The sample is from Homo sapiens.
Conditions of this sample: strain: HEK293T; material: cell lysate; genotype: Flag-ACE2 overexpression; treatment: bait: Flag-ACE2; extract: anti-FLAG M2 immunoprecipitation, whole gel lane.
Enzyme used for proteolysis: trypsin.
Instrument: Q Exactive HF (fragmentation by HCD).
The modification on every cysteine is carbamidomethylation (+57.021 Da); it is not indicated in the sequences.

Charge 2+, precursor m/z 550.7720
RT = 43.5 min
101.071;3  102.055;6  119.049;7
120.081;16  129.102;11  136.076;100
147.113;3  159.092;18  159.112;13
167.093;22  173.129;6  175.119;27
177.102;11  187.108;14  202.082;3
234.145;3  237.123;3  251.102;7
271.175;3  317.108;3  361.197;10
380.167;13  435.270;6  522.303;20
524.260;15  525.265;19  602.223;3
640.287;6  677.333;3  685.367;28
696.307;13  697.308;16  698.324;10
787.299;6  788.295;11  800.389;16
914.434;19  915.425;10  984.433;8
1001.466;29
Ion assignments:
  175.119 y1 +R
  435.270 y3 +FI
  522.303 y4 +S
  685.367 y5 +Y
  800.389 y6 +D
  914.434 y7 +N
  1001.466 y8 +S
  187.108 b2 +VS
  271.175 y2-NH3
  984.433 y8-NH3
  159.112 a2
  202.082 int(SN)
  251.102 int(YS)
  317.108 int(SND)
  120.081 imm F
  136.076 imm Y
Leading candidate: VSNDYSFIR (99%)
PTMs: none
Mass error: -0.3 ppm
Bond coverage: 7 of 8
Source protein: Angiotensin-converting enzyme 2 (ACE2, Q9BYF1)
Species: Homo sapiens
Precursor neutral mass: 1099.529 Da